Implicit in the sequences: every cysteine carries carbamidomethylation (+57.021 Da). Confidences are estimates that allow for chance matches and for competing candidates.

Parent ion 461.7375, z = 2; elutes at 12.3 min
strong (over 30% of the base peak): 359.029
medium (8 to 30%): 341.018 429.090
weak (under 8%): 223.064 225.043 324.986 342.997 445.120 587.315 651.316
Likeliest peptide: TGLEK[Lactyl]M[Oxidation]R (prob. 30%)
Precursor neutral mass: 921.460 Da
What each peak is: 587.32 y4-CH4SO, 651.32 y4

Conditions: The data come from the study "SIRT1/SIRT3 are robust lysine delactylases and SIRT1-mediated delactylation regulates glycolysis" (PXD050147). The sample material stems from Homo sapiens. Recorded for this sample: strain: HepG2; material: cells; health: hepatoblastoma; genotype: SIRT1 knockout; extract: lysine lactylation peptide enrichment (pan anti-Kla). The proteins had been digested by trypsin. Instrument: Q Exactive HF, HCD.